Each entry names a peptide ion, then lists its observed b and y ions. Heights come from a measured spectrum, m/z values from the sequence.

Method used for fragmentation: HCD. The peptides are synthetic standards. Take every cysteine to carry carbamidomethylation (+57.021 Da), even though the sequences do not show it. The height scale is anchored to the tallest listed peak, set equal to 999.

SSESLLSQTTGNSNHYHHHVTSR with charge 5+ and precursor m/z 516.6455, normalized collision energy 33
175.071 495 b2
175.119 162 y1
300.167 619 y5++
304.114 201 b3
363.199 404 y3
368.696 547 y6++
391.146 276 b4
437.226 360 y7++
462.267 537 y4
504.230 494 b5
515.907 773 y13+++
518.757 228 y8++
549.589 851 y14+++
583.272 869 y15+++
587.287 453 y9++
599.326 787 y5
617.314 249 b6
644.308 391 y10++
687.824 264 y11++
736.385 396 y6
744.846 291 y12++
773.356 999 y13++
823.880 556 y14++
873.444 179 y7
874.404 388 y15++
1036.507 137 y8

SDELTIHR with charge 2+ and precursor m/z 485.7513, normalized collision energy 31
175.119 247 y1
203.066 502 b2
263.658 34 y4++
312.178 271 y2
320.200 63 y5++
332.109 444 b3
384.722 53 y6++
425.262 297 y3
442.235 55 y7++
445.193 39 b4
526.310 999 y4
546.241 31 b5
639.394 506 y5
768.436 342 y6
796.384 6 b7
883.463 53 y7

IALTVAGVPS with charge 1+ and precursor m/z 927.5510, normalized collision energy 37
185.128 999 b2
203.103 655 y2
298.213 329 b3
302.171 24 y3
399.260 346 b4
498.329 65 b5
569.366 30 b6
626.387 97 b7
725.456 16 b8

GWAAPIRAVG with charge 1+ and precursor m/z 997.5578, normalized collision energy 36
244.108 828 b2
315.145 999 b3
386.182 263 b4
402.246 95 y4
483.235 159 b5
612.383 279 y6
683.420 126 y7
752.420 295 b7
823.457 87 b8
940.536 120 y9

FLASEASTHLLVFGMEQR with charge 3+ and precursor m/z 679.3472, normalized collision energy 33
175.119 189 y1
261.160 702 b2
303.178 113 y2
332.197 125 b3
432.220 60 y3
563.261 54 y4
615.327 79 y10++
620.282 375 y5
665.850 37 y11++
737.390 36 b14++
744.885 137 y13++
767.350 542 y6
809.406 80 y14++
852.922 272 y15++
866.419 450 y7
867.432 170 b16++
888.441 999 y16++
944.983 117 y17++
979.503 399 y8
1057.531 32 b10
1092.587 257 y9
1229.646 110 y10
1269.684 50 b12
1417.726 46 y12

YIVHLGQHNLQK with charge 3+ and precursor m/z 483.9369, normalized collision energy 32
147.113 188 y1
275.171 111 y2
277.155 410 b2
320.182 107 y5++
376.223 28 b3
388.255 88 y3
412.722 92 y7++
469.264 174 y8++
474.756 41 b8++
502.298 163 y4
513.282 64 b4
531.778 233 b9++
537.794 999 y9++
587.328 863 y10++
588.320 135 b10++
626.366 33 b5
639.357 152 y5
643.870 253 y11++
652.349 42 b11++
683.388 26 b6
767.416 25 y6
811.446 68 b7
824.437 465 y7
937.521 524 y8
948.505 23 b8
1074.580 26 y9

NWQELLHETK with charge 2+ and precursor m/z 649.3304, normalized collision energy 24
147.113 100 y1
248.160 302 y2
301.130 509 b2
377.203 159 y3
429.188 196 b3
499.269 143 y8++
514.262 394 y4
558.231 207 b4
576.278 14 b9++
592.309 580 y9++
627.346 282 y5
671.315 108 b5
740.430 239 y6
784.399 77 b6
869.473 607 y7
921.458 98 b7
997.531 999 y8
1050.500 224 b8
1151.548 136 b9

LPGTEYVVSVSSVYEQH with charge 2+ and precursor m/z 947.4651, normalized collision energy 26
156.077 999 y1
211.144 132 b2
268.166 89 b3
284.135 330 y2
369.213 186 b4
413.178 343 y3
498.256 382 b5
576.241 591 y4
661.319 310 b6
675.310 129 y5
760.388 585 b7
762.342 248 y6
849.374 785 y7
859.456 515 b8
890.923 852 y16++
946.488 100 b9
948.442 332 y8
1035.474 968 y9
1045.556 164 b10
1132.589 51 b11
1134.543 801 y10
1219.620 26 b12
1233.611 325 y11
1318.689 59 b13
1396.674 249 y12
1481.752 31 b14
1525.717 90 y13
1610.795 43 b15
1683.786 106 y15
1738.853 57 b16

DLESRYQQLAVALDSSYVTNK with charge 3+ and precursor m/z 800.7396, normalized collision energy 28
147.113 40 y1
229.118 126 b2
261.156 134 y2
358.161 51 b3
362.203 327 y3
445.193 9 b4
446.712 34 b7++
461.272 148 y4
510.741 472 b8++
513.759 12 y9++
567.283 707 b9++
598.812 32 y11++
601.294 17 b5
602.801 999 b10++
624.335 141 y5
652.336 399 b11++
687.854 230 b12++
711.367 170 y6
744.396 44 b13++
764.357 50 b6
798.399 337 y7
801.910 105 b14++
892.416 126 b7
913.426 776 y8
1020.474 289 b8
1026.510 537 y9
1086.550 38 y19++
1097.547 518 y10
1133.559 139 b9
1196.616 265 y11
1204.596 437 b10
1267.653 91 y12
1303.664 143 b11
1374.701 73 b12

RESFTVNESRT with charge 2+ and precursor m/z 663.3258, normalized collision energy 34
120.066 66 y1
276.167 52 y2
286.151 139 b2
360.687 8 b6++
363.199 999 y3
373.183 67 b3
417.709 14 b7++
482.230 38 b8++
520.251 101 b4
525.746 8 b9++
603.797 450 b10++
606.284 82 y5
621.299 203 b5
705.353 89 y6
720.367 240 b6
806.400 108 y7
834.410 167 b7
953.469 58 y8
963.453 356 b8
1040.501 157 y9
1050.485 97 b9
1169.543 130 y10

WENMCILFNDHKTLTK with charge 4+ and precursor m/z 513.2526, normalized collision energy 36
147.113 658 y1
248.160 516 y2
316.129 566 b2
361.245 86 y3
364.227 177 y6++
421.740 87 y7++
430.172 902 b3
462.292 272 y4
478.762 436 y8++
552.296 999 y9++
561.213 351 b4
590.387 263 y5
608.838 857 y10++
665.380 138 y11++
721.243 166 b5
727.446 452 y6
842.473 284 y7
956.516 364 y8
1103.584 211 y9

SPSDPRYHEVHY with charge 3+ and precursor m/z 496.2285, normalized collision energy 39
182.081 137 y1
185.092 440 b2
272.124 60 b3
319.140 999 y2
387.151 212 b4
418.208 115 y3
470.717 20 b8++
502.241 12 y7++
535.239 23 b9++
547.251 85 y4
550.767 799 y8++
651.797 32 y10++
847.373 23 y6
940.427 6 b8
1069.470 10 b9
1100.527 19 y8